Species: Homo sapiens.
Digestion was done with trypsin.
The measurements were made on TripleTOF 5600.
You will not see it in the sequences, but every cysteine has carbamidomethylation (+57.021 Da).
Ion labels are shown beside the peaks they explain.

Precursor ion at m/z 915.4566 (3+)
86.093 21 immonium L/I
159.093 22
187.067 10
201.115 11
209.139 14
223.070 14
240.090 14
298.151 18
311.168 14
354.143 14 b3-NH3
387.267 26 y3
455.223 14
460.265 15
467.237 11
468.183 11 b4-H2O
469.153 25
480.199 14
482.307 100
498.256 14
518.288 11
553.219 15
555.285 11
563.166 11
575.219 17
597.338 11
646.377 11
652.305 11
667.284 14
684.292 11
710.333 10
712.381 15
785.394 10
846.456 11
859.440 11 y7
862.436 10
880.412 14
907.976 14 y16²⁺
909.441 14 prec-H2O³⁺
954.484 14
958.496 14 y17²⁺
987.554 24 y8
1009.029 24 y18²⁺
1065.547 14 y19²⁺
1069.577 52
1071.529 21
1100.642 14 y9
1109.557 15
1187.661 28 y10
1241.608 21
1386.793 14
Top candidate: QQNDELTTLADEAQSLKDEIDVLR
Confidence: very likely, 90%
Runners-up: -
Error: -1.2 ppm
Matched intensity: 26%
From protein: Protein Hook homolog 3 (HOOK3, Q86VS8)
Position in protein: 284-307